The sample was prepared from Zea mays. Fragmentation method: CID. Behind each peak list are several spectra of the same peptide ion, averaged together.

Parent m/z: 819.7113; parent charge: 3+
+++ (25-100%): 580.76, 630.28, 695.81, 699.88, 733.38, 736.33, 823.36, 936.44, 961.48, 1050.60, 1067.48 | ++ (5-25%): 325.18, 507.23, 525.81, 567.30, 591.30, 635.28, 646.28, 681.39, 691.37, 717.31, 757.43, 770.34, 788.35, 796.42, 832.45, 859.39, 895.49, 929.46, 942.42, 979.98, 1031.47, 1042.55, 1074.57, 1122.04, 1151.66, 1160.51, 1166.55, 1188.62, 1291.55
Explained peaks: 823.36 y7; 936.44 y8; 1067.48 y9; 736.33 y6; 630.28 b5; 1160.51 b11; 859.39 b8; 1166.55 y10; 635.28 y5; 788.35 b7; 717.31 b6; 942.42 b9-H2O; 770.34 b7-H2O; 1291.55 b12; 1031.47 b10
Proposed peptide: MQEQLSAATAEMVMLSTEETEK (0.99)
Monoisotopic mass: 2456.1121 Da | Bond coverage: 12 of 21 | Taxon: Zea mays | Order not shown by the fragments: M1-L5, T9-A10, E18-K22